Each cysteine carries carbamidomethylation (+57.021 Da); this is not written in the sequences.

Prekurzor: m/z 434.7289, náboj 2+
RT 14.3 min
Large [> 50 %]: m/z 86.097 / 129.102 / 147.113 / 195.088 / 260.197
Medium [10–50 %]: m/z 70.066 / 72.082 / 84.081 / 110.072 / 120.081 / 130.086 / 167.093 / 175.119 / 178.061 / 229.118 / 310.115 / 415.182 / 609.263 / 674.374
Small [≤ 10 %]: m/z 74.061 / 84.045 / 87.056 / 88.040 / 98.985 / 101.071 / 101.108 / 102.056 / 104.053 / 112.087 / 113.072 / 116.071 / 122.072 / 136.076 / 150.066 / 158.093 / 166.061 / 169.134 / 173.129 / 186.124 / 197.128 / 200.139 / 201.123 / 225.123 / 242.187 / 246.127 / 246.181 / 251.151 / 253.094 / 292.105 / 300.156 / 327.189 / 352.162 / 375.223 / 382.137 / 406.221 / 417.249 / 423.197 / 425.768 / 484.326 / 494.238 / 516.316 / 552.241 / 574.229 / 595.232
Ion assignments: 84.081 is immonium K-NH3, 86.097 is immonium L/I, 88.040 is immonium D, 101.108 is immonium K, 110.072 is immonium H, 129.102 is y1-H2O, 130.086 is y1-NH3, 147.113 is y1, 167.093 is a2, 195.088 is b2, 201.123 is internal DL-CO, 229.118 is internal DL, 242.187 is y2-H2O, 253.094 is internal HD, 260.197 is y2, 292.105 is b3-H2O, 300.156 is internal DLA, 310.115 is b3, 375.223 is y3, 406.221 is y7^2, 415.182 is internal DLAD, 423.197 is b4, 494.238 is b5, 609.263 is b6, 674.374 is y6
Candidate peptides:
  GHDLADIK (high)
Modified residues: none
Molecular formula: C37H61N11O13
Calculated mass: 867.4450 Da
Error: -2.1 ppm
Share of listed intensity explained: 68%
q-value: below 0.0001

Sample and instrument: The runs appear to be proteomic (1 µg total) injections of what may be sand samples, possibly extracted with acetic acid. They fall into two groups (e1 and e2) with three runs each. The proteins had been digested by trypsin. Precursor fragmentation: HCD.